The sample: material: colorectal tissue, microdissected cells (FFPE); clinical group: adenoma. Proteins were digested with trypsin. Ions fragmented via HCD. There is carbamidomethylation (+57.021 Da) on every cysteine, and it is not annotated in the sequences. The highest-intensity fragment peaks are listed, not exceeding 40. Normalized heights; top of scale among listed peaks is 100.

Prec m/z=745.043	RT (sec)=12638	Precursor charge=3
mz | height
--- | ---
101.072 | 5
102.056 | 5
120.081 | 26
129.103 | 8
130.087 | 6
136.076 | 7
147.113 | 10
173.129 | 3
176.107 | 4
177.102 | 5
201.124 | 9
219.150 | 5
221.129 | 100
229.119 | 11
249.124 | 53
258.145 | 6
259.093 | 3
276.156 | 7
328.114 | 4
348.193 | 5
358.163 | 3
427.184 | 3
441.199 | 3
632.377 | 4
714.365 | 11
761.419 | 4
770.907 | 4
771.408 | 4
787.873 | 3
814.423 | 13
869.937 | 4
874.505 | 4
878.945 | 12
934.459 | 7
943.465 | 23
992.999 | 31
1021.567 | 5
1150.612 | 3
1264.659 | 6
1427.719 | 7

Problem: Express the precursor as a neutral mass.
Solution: Take the m/z, subtract 1.00728, multiply what remains by 3, and you get 2232.107 Da.

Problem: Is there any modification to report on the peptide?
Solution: No, none.

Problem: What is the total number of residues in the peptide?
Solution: A total of 18 residues.

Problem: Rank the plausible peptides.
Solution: TFVEESIYNEFLERTVEK
Probability: 99%
Other candidates: none

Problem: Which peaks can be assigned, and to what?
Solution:
imm E	102.056
imm F	120.081
y_1-H2O+	129.103
y_1-NH3+	130.087
imm Y	136.076
y_1+	147.113
SI-CO internal	173.129
SI internal	201.124
a_2+	221.129
VE internal	229.119
b_2+	249.124
y_2-H2O+	258.145
EE internal	259.093
y_2+	276.156
b_3+	348.193
VEE internal	358.163
y_5+	632.377
y_11++	714.365
y_6+	761.419
y_12++	770.907
y_12++ 13C	771.408
y_13++	814.423
y_14-H2O++	869.937
y_7+	874.505
y_14++	878.945
y_15-H2O++	934.459
y_15++	943.465
y_16++	992.999
y_8+	1021.567
y_9+	1150.612
y_10+	1264.659
y_11+	1427.719

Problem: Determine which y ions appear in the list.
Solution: y1, y2, y5, y6, y7, y8, y9, y10, y11, y12, y13, y14, y15 and y16.